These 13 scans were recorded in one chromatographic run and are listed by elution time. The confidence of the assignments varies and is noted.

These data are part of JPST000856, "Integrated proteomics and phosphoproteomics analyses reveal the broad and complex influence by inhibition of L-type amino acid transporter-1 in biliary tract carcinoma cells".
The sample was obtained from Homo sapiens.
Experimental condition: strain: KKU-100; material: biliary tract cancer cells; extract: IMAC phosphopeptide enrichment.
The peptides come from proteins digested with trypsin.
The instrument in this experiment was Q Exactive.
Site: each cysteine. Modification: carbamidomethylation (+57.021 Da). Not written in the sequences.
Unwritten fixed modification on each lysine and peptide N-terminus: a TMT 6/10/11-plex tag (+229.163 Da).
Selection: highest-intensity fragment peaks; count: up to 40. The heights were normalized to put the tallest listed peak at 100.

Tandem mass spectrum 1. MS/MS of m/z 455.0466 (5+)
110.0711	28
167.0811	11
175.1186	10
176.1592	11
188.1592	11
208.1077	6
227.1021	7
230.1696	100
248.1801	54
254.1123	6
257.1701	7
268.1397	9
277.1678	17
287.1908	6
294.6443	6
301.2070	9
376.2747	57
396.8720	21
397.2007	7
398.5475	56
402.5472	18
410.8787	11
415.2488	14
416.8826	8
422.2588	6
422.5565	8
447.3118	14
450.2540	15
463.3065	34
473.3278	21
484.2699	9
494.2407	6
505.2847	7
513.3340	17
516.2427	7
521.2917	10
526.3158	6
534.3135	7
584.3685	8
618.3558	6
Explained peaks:
| m/z | ion |
|---|---|
| 110.0711 | immonium H |
| 230.1696 | whole tag |
| 257.1701 | y(2)(2+) |
| 301.2070 | b(1) |
| 376.2747 | y(1) |
| 415.2488 | b(2) |
| 484.2699 | b(3)-H3PO4 |
| 505.2847 | y(8)(2+) |
| 513.3340 | y(2) |
| 534.3135 | b(6)-H3PO4(2+) |
| 584.3685 | y(3) |
Rank 1: ANS[+79.9663]PEKPPEAGAAHK
Confidence in the match: very high

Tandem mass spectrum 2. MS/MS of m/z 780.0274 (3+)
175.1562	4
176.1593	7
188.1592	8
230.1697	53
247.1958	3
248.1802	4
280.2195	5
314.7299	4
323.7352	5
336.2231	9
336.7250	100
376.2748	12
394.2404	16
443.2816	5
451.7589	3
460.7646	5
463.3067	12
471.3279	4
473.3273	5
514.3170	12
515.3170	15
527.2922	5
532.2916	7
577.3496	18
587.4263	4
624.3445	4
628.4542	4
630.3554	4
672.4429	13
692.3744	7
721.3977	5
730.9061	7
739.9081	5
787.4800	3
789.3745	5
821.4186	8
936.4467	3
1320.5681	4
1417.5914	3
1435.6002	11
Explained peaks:
| m/z | ion |
|---|---|
| 230.1697 | whole tag |
| 527.2922 | y(5) |
| 532.2916 | b(4) |
| 624.3445 | y(6) |
| 721.3977 | y(7) |
| 789.3745 | b(6) |
Rank 1: AGSSPCLGSSSAASS[+79.9663]PPPPASR via the M+1 peak
Confidence in the match: low
Alternatives: AGSSPCLGSSSAAS[+79.9663]SPPPPASR via the M+1 peak - very low; AGSSPCLGSS[+79.9663]SAASSPPPPASR via the M+1 peak - very low; AGSSPCLGSSS[+79.9663]AASSPPPPASR via the M+1 peak - very low

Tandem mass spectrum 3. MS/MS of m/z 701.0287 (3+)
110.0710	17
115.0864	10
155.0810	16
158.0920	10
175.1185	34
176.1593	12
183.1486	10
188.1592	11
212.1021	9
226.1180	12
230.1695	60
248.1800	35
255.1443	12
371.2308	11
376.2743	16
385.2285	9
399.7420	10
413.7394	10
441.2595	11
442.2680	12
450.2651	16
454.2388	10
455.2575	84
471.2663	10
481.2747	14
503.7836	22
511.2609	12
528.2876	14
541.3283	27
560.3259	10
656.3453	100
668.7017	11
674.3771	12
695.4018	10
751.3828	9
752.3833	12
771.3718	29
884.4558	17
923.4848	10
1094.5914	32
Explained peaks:
| m/z | ion |
|---|---|
| 155.0810 | int PG |
| 158.0920 | y(1)-NH3 |
| 175.1185 | y(1) |
| 212.1021 | int PGG |
| 226.1180 | int AGP |
| 230.1695 | whole tag |
| 385.2285 | b(6)(2+) |
| 413.7394 | b(7)(2+) |
| 454.2388 | y(5)-NH3 |
| 455.2575 | b(8)-H3PO4(2+) |
| 471.2663 | y(5) |
| 503.7836 | b(9)-H3PO4(2+) |
| 511.2609 | y(6)-NH3 |
| 528.2876 | y(6) |
| 541.3283 | b(3)-NH3 |
| 560.3259 | b(10)-H3PO4(2+) |
| 656.3453 | y(8) |
| 674.3771 | b(12)-H3PO4(2+) |
| 695.4018 | b(5)-NH3 |
| 771.3718 | y(9) |
| 884.4558 | y(10) |
| 1094.5914 | y(12) |
Rank 1: TARPGGGT[+79.9663]PLLN[+0.9840]GAGPGAAR
Confidence in the match: high

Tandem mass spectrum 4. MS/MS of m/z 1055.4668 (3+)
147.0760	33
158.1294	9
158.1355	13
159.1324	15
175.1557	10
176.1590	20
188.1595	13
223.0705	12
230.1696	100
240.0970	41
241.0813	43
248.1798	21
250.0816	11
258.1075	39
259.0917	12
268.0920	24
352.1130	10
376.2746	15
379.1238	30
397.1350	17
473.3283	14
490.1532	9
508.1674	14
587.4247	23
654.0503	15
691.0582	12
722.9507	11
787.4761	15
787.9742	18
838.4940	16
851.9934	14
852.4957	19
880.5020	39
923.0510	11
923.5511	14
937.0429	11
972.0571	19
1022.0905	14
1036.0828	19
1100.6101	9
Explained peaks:
| m/z | ion |
|---|---|
| 147.0760 | y(1) |
| 230.1696 | whole tag |
| 258.1075 | y(2)-H2O |
| 259.0917 | y(2)-NH3 |
| 587.4247 | b(1) |
| 722.9507 | b(6)(2+) |
| 787.4761 | b(7)(2+) |
| 787.9742 | b(7)(2+)+i |
| 851.9934 | b(8)(2+) |
| 852.4957 | b(8)(2+)+i |
| 880.5020 | b(9)(2+) |
| 937.0429 | b(10)(2+) |
Rank 1: KLEKEEEEGIS[+79.9663]QES[+79.9663]S[+79.9663]EEEQ
Confidence in the match: moderate

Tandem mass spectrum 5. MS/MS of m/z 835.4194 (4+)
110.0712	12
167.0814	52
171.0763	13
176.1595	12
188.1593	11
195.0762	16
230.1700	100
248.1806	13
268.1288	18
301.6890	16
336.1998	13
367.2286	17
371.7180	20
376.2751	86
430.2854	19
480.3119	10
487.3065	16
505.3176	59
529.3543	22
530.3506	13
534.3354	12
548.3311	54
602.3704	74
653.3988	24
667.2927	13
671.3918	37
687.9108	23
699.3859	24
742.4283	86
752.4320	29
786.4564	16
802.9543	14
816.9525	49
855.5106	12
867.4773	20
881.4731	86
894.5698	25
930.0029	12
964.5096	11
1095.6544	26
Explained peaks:
| m/z | ion |
|---|---|
| 110.0712 | immonium H |
| 230.1700 | whole tag |
| 376.2751 | y(1) |
| 487.3065 | b(3) |
| 671.3918 | b(5) |
| 742.4283 | b(6) |
Rank 1: GLSPSAPAVAVQASNASASPPSGCPM[+15.9949]HEGK via the M+2 peak
Confidence in the match: very low
Alternatives: GLSPSAPAVAVQASN[+0.9840]ASASPPSGCPM[+15.9949]HEGK via the M+1 peak - very low; GLSPSAPAVAVQ[+0.9840]ASNASASPPSGCPM[+15.9949]HEGK via the M+1 peak - very low

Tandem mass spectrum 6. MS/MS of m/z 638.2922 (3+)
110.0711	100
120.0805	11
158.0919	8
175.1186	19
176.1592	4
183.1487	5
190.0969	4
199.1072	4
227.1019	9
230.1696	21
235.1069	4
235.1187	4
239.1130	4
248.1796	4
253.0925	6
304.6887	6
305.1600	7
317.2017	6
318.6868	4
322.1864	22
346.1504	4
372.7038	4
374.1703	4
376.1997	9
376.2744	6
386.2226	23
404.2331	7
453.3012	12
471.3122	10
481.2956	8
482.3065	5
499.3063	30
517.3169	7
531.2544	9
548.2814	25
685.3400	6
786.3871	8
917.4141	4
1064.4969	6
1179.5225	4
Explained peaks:
| m/z | ion |
|---|---|
| 110.0711 | immonium H |
| 120.0805 | immonium F |
| 158.0919 | y(1)-NH3 |
| 175.1186 | y(1) |
| 199.1072 | int PE-CO |
| 227.1019 | int PE |
| 230.1696 | whole tag |
| 235.1187 | int HP |
| 239.1130 | int TH |
| 305.1600 | y(2)-NH3 |
| 317.2017 | b(1) |
| 318.6868 | b(4)-H3PO4(2+) |
| 322.1864 | y(2) |
| 374.1703 | int PEF |
| 386.2226 | b(2)-H3PO4 |
| 499.3063 | b(3)-H3PO4 |
| 531.2544 | y(4)-NH3 |
| 548.2814 | y(4) |
| 685.3400 | y(5) |
| 786.3871 | y(6) |
| 1064.4969 | y(8) |
Rank 1: SS[+79.9663]IHNFMTHPEFR via the M+1 peak
Confidence in the match: high

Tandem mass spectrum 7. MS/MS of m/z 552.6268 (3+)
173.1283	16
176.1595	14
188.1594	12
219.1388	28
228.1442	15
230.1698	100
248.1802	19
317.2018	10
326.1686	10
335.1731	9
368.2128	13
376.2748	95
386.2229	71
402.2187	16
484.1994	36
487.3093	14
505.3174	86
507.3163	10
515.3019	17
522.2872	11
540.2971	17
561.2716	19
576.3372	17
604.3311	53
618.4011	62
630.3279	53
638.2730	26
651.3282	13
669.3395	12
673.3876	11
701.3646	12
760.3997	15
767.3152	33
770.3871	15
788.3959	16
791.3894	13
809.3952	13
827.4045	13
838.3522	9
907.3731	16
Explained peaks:
| m/z | ion |
|---|---|
| 230.1698 | whole tag |
| 317.2018 | b(1) |
| 376.2748 | y(1) |
| 386.2229 | b(2)-H3PO4 |
| 484.1994 | b(2) |
| 487.3093 | y(2)-H2O |
| 505.3174 | y(2) |
| 540.2971 | b(4)-H3PO4 |
| 618.4011 | y(3) |
| 638.2730 | b(4) |
| 669.3395 | b(5)-H3PO4 |
| 767.3152 | b(5) |
| 827.4045 | b(7)-H3PO4 |
| 838.3522 | b(6) |
| 907.3731 | b(7)-H2O |
Rank 1: SS[+79.9663]PGEASLLEK
Confidence in the match: very high

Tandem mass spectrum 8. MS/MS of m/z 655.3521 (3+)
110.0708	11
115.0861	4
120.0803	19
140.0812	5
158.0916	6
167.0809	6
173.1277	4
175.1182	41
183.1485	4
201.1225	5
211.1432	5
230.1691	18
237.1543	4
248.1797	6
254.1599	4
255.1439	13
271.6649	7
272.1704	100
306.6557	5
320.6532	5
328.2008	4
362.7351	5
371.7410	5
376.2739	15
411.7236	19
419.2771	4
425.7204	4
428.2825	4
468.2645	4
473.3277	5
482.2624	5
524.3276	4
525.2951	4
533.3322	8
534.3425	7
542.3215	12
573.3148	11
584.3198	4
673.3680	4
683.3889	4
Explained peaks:
| m/z | ion |
|---|---|
| 158.0916 | y(1)-NH3 |
| 173.1277 | int VT-CO |
| 175.1182 | y(1) |
| 183.1485 | int PL-CO |
| 201.1225 | int VT |
| 211.1432 | int PL |
| 230.1691 | whole tag |
| 237.1543 | b(2)(2+) |
| 254.1599 | y(2)-H2O |
| 255.1439 | y(2)-NH3 |
| 271.6649 | b(3)-H3PO4(2+) |
| 272.1704 | y(2) |
| 320.6532 | b(3)(2+) |
| 425.7204 | b(5)(2+) |
| 482.2624 | b(6)(2+) |
| 533.3322 | b(8)-H3PO4(2+) |
| 542.3215 | b(3)-H3PO4 |
| 573.3148 | b(8)-H2O(2+) |
Rank 1: SRS[+79.9663]PLLVTVVESDPR
Confidence in the match: very low

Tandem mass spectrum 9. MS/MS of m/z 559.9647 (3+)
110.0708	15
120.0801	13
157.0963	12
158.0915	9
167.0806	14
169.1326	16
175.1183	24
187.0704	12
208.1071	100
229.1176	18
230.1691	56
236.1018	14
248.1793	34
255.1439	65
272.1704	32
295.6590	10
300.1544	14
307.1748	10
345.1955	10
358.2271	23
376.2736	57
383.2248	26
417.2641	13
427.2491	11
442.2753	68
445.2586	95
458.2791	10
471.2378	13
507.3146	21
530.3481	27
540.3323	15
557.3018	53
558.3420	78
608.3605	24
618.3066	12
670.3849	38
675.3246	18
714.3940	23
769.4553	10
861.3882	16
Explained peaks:
| m/z | ion |
|---|---|
| 158.0915 | y(1)-NH3 |
| 175.1183 | y(1) |
| 187.0704 | int DA |
| 229.1176 | int LD |
| 230.1691 | whole tag |
| 255.1439 | y(2)-NH3 |
| 272.1704 | y(2) |
| 300.1544 | int LDA |
| 358.2271 | b(1) |
| 417.2641 | a(2) |
| 427.2491 | b(2)-H2O |
| 442.2753 | y(4) |
| 445.2586 | b(2) |
| 530.3481 | a(3) |
| 540.3323 | b(3)-H2O |
| 557.3018 | y(5) |
| 558.3420 | b(3) |
| 670.3849 | y(6) |
| 714.3940 | b(5)-H3PO4 |
| 769.4553 | y(7) |
Rank 1: QSISS[+79.9663]PVLDAVPR
Confidence in the match: moderate
Alternatives: QSIS[+79.9663]SPVLDAVPR - very low

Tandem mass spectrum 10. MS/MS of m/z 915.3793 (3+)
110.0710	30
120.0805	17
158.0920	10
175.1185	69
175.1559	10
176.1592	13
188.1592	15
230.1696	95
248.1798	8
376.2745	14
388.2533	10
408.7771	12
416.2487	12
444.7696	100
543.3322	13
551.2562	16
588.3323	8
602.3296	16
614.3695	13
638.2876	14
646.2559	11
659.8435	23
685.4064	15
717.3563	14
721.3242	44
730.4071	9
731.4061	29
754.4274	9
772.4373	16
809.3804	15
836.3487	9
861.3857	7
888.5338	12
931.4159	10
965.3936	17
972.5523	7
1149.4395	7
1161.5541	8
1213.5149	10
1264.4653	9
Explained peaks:
| m/z | ion |
|---|---|
| 120.0805 | immonium F |
| 158.0920 | y(1)-NH3 |
| 175.1185 | y(1) |
| 230.1696 | whole tag |
| 388.2533 | a(1) |
| 416.2487 | b(1) |
| 444.7696 | b(3)(2+) |
| 551.2562 | y(4) |
| 602.3296 | b(5)(2+) |
| 638.2876 | y(5) |
| 659.8435 | b(6)(2+) |
| 717.3563 | b(7)(2+) |
| 721.3242 | y(6)-CH4SO |
| 809.3804 | b(9)-H3PO4(2+) |
| 836.3487 | y(7)-CH4SO |
| 888.5338 | b(3) |
| 931.4159 | b(11)-H3PO4(2+) |
| 965.3936 | y(8)-CH4SO |
Rank 1: WKDWEDDS[+79.9663]DEDM[+15.9949]SNFDR
Confidence in the match: very high

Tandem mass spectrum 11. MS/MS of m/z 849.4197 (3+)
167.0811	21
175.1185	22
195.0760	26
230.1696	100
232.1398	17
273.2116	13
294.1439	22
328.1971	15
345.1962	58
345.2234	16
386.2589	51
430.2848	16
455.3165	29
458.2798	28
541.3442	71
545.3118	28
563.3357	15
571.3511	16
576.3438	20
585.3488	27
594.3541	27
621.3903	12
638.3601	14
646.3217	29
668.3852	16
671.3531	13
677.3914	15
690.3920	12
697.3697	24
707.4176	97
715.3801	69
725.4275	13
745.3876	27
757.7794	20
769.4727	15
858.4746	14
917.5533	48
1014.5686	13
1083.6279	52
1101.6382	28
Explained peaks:
| m/z | ion |
|---|---|
| 175.1185 | y(1) |
| 230.1696 | whole tag |
| 232.1398 | y(2) |
| 328.1971 | y(3)-NH3 |
| 345.1962 | b(1) |
| 345.2234 | y(3) |
| 430.2848 | a(2) |
| 455.3165 | int PK |
| 458.2798 | b(2) |
| 541.3442 | y(5) |
| 545.3118 | b(3) |
| 585.3488 | b(7)-H3PO4(2+) |
| 707.4176 | y(7)-H3PO4 |
| 715.3801 | b(5)-H3PO4 |
| 917.5533 | y(9)-H3PO4 |
Rank 1: DLSTS[+79.9663]PKPS[+79.9663]PIPS[+79.9663]PVLGR
Confidence in the match: moderate
Alternatives: DLST[+79.9663]SPKPS[+79.9663]PIPS[+79.9663]PVLGR - very low

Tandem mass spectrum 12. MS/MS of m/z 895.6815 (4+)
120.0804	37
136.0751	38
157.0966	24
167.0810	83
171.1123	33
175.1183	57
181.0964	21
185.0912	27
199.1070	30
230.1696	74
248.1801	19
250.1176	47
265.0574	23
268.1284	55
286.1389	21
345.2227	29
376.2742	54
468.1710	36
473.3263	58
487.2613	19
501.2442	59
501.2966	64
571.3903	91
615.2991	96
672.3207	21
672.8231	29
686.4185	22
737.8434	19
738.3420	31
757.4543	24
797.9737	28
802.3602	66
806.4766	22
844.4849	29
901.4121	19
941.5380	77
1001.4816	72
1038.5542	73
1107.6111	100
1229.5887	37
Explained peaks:
| m/z | ion |
|---|---|
| 157.0966 | int PS-CO |
| 167.0810 | int PS-H2O |
| 171.1123 | int LG |
| 175.1183 | y(1) |
| 181.0964 | int PT-H2O |
| 185.0912 | int PS |
| 199.1070 | int PT |
| 230.1696 | whole tag |
| 265.0574 | int PS[+79.9663] |
| 286.1389 | int IN[+0.9840]G |
| 345.2227 | y(3) |
| 501.2442 | b(7)(2+) |
| 501.2966 | b(2) |
| 571.3903 | y(5) |
| 615.2991 | b(9)(2+) |
| 672.3207 | b(11)(2+) |
| 672.8231 | b(11)(2+)+i |
| 686.4185 | y(6) |
| 737.8434 | b(12)(2+) |
| 738.3420 | b(12)(2+)+i |
| 757.4543 | y(7) |
| 802.3602 | b(13)(2+) |
| 844.4849 | y(8) |
| 901.4121 | b(15)(2+) |
| 941.5380 | y(9) |
| 1001.4816 | b(7) |
| 1107.6111 | y(11)-H3PO4 |
| 1229.5887 | b(9) |
Rank 1: RDPSSNDIN[+0.9840]GGMEPTPSTVSTPS[+79.9663]PSADLLGLR via the M+1 peak
Confidence in the match: high

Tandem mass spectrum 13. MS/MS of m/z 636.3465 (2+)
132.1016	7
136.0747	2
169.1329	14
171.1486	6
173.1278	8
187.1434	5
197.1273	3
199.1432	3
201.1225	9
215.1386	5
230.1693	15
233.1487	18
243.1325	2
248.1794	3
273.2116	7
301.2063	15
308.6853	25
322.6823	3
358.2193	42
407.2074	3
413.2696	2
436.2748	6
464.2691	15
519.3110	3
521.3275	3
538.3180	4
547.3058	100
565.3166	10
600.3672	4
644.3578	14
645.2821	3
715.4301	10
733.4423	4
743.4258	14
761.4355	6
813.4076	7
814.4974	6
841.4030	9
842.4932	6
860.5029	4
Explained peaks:
| m/z | ion |
|---|---|
| 132.1016 | y(1) |
| 136.0747 | immonium Y |
| 169.1329 | int PV-CO |
| 171.1486 | int VV-CO |
| 173.1278 | int VT-CO |
| 197.1273 | int PV |
| 199.1432 | int VV |
| 201.1225 | int VT |
| 215.1386 | y(2)-H2O |
| 230.1693 | whole tag |
| 233.1487 | y(2) |
| 273.2116 | a(1) |
| 301.2063 | b(1) |
| 436.2748 | a(2) |
| 464.2691 | b(2) |
| 547.3058 | b(3)-H3PO4 |
| 644.3578 | b(4)-H3PO4 |
| 645.2821 | b(3) |
| 743.4258 | b(5)-H3PO4 |
| 813.4076 | a(5) |
| 841.4030 | b(5) |
| 842.4932 | b(6)-H3PO4 |
Rank 1: AYT[+79.9663]PVVVTL
Confidence in the match: very high